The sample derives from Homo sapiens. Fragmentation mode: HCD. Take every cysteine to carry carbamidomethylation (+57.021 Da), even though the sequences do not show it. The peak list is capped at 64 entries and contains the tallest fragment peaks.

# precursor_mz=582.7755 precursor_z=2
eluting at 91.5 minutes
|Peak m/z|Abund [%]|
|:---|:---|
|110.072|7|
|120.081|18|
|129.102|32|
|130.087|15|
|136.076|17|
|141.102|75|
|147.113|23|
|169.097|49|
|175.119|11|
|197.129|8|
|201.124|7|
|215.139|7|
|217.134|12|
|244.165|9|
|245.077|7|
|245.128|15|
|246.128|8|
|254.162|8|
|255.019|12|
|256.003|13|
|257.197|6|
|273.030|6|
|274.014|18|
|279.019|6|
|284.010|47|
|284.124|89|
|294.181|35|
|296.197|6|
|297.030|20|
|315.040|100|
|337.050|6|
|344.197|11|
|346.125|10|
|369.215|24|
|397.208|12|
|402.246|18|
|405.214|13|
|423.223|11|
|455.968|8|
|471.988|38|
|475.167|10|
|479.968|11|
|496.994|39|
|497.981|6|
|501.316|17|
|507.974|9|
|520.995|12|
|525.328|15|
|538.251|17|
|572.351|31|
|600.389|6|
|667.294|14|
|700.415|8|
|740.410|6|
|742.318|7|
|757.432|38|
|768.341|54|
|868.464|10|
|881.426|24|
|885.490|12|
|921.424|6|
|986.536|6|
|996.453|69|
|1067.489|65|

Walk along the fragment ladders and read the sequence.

The neutral mass calculated from the precursor m/z 582.7755 and charge 2+ is 1163.536 Da.

y series, reading in from the C-terminus, initial value water plus a proton (19.018):
y1 147.113: +128.095 = K
y2 294.181: +147.068 = F
y3 423.223: +129.042 = E
y4 538.251: +115.028 = D
y5 667.294: +129.043 = E
y6 768.341: +101.047 = T
y7 881.426: +113.085 = L/I
y8 996.453: +115.027 = D
y9 1067.489: +71.036 = A
From the end of the y ladder to the whole peptide (MH+): 97.05 = P

Beginning at a proton (1.007), read the b ions from the N-terminus:
b2 169.097: +168.090 = possibly A + P
b3 284.124: +115.027 = D
b4 397.208: +113.084 = L/I

The matched sequence, PADITEDEFK, has a theoretical mass of 1163.535 Da. Note that the steps do not separate L from I.

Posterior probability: 0.99
Fragment annotation:
| m/z | ion |
|---|---|
| 284.124 | b3 |
| 141.102 | a2 |
| 996.453 | y8 |
| 1067.489 | y9 |
| 768.341 | y6 |
| 169.097 | b2 |
| 294.181 | y2 |
| 129.102 | y1-H2O |
| 369.215 | a4 |
| 881.426 | y7 |
| 147.113 | y1 |
| 120.081 | Imm-F |
| 538.251 | y4 |
| 130.087 | y1-NH3 |
| 667.294 | y5 |
| 405.214 | y3-H2O |
| 397.208 | b4 |
| 423.223 | y3 |
| 475.167 | internal-TEDE |
| 346.125 | internal-TED |
| 197.129 | internal-IT-H2O |
| 215.139 | internal-IT |
| 245.077 | internal-ED |